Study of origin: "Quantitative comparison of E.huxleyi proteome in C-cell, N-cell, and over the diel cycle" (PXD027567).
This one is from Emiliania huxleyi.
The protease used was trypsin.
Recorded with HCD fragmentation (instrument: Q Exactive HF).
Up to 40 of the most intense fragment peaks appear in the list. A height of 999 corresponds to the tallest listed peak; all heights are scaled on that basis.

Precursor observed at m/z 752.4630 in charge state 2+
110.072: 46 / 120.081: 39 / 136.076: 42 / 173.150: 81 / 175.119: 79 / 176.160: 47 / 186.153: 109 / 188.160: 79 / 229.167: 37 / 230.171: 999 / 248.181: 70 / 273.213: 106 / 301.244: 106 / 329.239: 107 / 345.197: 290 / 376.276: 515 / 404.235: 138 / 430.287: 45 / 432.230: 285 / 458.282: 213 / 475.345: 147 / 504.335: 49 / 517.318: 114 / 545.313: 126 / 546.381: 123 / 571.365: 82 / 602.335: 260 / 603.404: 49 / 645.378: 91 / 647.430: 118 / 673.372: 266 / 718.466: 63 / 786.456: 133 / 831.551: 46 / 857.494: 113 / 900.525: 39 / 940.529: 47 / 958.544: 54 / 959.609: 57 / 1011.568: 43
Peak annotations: 376.276: y1 +K(tmt), 475.345: y2 +V, 546.381: y3 +A, 647.430: y4 +T, 718.466: y5 +A, 831.551: y6 +L, 959.609: y8 +GA, 345.197: b1 +(tmt)-D, 432.230: b2 +S, 545.313: b3 +L, 602.335: b4 +G, 673.372: b5 +A, 786.456: b6 +L, 857.494: b7 +A, 958.544: b8 +T, 571.365: y10-H2O++, 940.529: b8-H2O, 1011.568: b9-H2O, 404.235: a2, 517.318: a3, 645.378: a5, 230.171: whole tag
Shortlist: {"(tmt)-DSLGALATAVK(tmt)": 0.99}
Calculated mass: 1502.9074 Da
Precursor error: +2.7 ppm
Bonds covered: 10 of 10
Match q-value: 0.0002
Order not fixed by the main ion series: none